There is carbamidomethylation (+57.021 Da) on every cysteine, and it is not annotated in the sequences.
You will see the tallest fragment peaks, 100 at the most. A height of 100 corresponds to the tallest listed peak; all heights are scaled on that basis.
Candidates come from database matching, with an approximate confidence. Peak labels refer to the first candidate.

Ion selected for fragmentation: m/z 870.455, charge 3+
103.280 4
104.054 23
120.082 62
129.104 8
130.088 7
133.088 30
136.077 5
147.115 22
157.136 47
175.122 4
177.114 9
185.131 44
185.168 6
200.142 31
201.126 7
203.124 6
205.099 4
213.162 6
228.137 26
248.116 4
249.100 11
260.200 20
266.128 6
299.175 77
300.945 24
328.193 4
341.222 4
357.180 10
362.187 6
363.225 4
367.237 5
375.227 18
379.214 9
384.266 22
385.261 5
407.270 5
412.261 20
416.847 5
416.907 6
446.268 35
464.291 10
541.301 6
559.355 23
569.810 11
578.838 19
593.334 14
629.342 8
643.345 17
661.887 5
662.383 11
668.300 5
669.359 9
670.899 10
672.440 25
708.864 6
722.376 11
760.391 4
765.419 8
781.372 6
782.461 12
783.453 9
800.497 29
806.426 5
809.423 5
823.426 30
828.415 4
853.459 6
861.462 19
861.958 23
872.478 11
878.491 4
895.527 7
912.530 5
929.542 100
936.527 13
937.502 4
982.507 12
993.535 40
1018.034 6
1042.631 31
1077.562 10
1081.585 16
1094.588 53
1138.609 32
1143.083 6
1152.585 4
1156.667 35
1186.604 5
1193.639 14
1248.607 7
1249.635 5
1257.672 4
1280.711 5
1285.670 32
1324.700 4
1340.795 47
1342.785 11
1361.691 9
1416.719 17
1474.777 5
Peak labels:
mz,ion
104.054,immonium M
120.082,immonium F
129.104,y1-H2O
130.088,y1-NH3
147.115,y1
185.168,a2
213.162,b2
260.200,y2
266.128,int(AGH)
379.214,int(AGHL)
407.270,y3
464.291,y4
541.301,b10 2+
569.810,b11 2+
593.334,y5
643.345,b12 2+
708.864,b13 2+
722.376,y6
823.426,y7
828.415,b16-H2O 2+
853.459,b8
936.527,y8
982.507,b9
993.535,y9
1077.562,y10-NH3
1081.585,b10
1094.588,y10
1138.609,b11
1193.639,y11
1257.672,a12
1285.670,b12
1324.700,y12
1416.719,b13
Proposed peptide: VLFAGHLDEVGFMVTGITEEGFLK, probability 0.90
Modified residues: none
Chemical formula: C121H185N27O35S
Backbone bonds with an ion: 17 of 23
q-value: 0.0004
Order not fixed by the main ion series: V1-L2, F3-D8

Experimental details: The sample: material: bacterial cells; medium: meat simulation medium; time: exponential growth phase. Peptides were produced with trypsin as the protease. Spectra were acquired by HCD fragmentation; the instrument was Q Exactive HF-X.